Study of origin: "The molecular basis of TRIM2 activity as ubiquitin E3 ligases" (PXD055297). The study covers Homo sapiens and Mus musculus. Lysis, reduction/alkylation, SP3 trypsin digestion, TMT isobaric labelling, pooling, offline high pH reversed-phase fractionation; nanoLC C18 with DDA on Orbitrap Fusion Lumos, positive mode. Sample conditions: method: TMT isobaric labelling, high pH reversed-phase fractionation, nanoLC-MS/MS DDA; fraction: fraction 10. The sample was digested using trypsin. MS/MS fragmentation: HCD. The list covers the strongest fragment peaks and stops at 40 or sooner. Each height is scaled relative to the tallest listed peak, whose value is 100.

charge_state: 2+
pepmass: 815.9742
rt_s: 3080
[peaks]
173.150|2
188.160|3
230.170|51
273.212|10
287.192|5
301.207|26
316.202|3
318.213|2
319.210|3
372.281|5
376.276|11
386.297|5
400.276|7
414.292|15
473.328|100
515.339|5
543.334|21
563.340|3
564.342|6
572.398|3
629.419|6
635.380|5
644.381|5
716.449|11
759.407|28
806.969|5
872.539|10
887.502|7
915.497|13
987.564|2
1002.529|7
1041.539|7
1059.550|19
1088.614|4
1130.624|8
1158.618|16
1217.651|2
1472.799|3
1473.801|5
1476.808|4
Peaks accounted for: 376.28 [y1], 473.33 [y2], 572.40 [y3], 629.42 [y4], 716.45 [y5], 872.54 [y7], 987.56 [y8], 1088.61 [y9], 1217.65 [y10], 301.21 [b1], 414.29 [b2], 543.33 [b3], 644.38 [b4], 759.41 [b5], 915.50 [b7], 1002.53 [b8], 1059.55 [b9], 1158.62 [b10], 1041.54 [b9-H2O], 273.21 [a1], 386.30 [a2], 515.34 [a3], 887.50 [a7], 1130.62 [a10], 806.97 [prec-H2O^2], 230.17 [intact tag]
Plausible peptides: {"(tmt)-ALETDGVSGVPK(tmt)": "99%"}
Molecular formula: C66[13C]8H125N15[15N]2O23
Mass error: -0.3 ppm
Bond coverage: 10 of 11
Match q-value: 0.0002
Observed mass: 1629.934 Da